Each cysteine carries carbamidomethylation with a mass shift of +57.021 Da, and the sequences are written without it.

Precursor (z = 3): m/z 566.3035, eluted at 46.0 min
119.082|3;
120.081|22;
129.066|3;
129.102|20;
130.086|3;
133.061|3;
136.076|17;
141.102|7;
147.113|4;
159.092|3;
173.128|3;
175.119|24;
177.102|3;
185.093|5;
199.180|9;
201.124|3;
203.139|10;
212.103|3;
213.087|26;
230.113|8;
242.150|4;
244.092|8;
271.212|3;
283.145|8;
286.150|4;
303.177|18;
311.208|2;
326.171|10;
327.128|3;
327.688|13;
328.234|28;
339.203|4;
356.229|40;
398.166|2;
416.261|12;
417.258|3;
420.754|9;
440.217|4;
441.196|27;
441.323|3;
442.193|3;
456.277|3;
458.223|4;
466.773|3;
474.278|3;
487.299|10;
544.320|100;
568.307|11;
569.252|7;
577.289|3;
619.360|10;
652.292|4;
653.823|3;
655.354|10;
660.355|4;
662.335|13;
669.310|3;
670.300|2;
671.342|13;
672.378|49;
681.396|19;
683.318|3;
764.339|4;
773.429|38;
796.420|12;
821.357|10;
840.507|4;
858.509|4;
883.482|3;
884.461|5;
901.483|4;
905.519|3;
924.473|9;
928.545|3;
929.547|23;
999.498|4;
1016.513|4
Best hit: K[GG]LPDLDQTQGALQR (secure, 99%)
Modifications: a diglycine remnant of ubiquitin on K1
Elemental formula: C71H121N23O25
Calculated mass: 1695.8904 Da
Cleavages seen: 11 of 13
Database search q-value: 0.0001
Source protein: WD repeat-containing protein 74 (Wdr74, Q8VCG3)
Taxon: Mus musculus
Precursor neutral mass: 1695.889 Da
Ion assignments: 129.066: internal GA, 175.119: y1, 185.093: internal PD-CO, 212.103: internal QT-H2O, 213.087: internal PD, 230.113: internal QT, 242.150: internal LQ, 244.092: internal DQ, 286.150: y2-NH3, 303.177: y2, 326.171: internal LPD, 328.234: a2, 339.203: b2-NH3, 356.229: b2, 416.261: y3, 441.196: internal PDLD, 458.223: internal LDQT, 487.299: y4, 544.320: y5, 568.307: b4, 577.289: b9²⁺, 655.354: y6-NH3, 662.335: y12-H2O²⁺, 670.300: internal PDLDQT, 671.342: y12²⁺, 672.378: y6, 681.396: b5, 773.429: y7, 796.420: b6, 883.482: y8-H2O, 884.461: y8-NH3, 901.483: y8, 924.473: b7, 1016.513: y9

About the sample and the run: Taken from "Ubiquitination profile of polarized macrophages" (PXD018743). The sample analysed here came from Mus musculus. The sample: material: macrophages; treatment: interleukin-4; extract: K-ε-GG ubiquitin remnant peptide enrichment. The peptides result from digestion with trypsin. Spectra from Q Exactive, fragmentation method HCD.